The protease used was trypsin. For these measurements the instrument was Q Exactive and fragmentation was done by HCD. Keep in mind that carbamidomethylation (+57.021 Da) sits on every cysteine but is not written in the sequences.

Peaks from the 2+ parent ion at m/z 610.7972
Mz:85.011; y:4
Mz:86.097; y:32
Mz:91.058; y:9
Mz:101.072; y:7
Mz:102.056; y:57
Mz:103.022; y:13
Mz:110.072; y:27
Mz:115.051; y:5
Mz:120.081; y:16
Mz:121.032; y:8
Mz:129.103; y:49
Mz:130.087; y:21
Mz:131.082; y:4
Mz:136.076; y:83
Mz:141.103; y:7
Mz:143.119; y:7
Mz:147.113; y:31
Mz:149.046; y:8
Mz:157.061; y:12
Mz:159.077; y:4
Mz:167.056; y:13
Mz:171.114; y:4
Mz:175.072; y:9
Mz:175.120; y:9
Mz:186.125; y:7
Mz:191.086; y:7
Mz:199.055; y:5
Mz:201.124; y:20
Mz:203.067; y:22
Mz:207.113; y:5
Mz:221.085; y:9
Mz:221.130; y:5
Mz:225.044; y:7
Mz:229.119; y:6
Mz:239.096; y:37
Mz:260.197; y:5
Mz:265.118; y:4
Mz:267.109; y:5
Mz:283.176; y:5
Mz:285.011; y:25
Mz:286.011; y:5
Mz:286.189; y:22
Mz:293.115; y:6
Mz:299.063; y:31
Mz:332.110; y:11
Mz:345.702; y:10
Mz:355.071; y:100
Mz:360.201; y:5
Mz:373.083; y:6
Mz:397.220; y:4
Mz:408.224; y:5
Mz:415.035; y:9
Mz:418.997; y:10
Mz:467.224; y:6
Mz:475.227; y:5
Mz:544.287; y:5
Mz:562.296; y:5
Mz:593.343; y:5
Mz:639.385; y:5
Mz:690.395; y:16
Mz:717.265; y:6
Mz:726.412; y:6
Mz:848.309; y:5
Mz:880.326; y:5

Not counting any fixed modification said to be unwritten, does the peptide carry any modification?
Negative.

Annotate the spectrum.
* 147.113 = y1
* 260.197 = y2
* 639.385 = y5
* 726.412 = y6
* 203.067 = b2
* 332.110 = b3
* 848.309 = b7
* 129.103 = y1-18
* 130.087 = y1-17
* 175.072 = a2
* 467.224 = internal SHEL
* 86.097 = imm. L/I
* 102.056 = imm. E
* 110.072 = imm. H
* 136.076 = imm. Y

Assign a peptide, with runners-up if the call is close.
SDEYSHELLK (prob. 99%)

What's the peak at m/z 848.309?
Identity of m/z 848.309: b7 - the first 7 residues (SDEYSHE), charge 1+.

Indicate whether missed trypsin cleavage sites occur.
Zero missed sites.

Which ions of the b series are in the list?
b2, b3 and b7.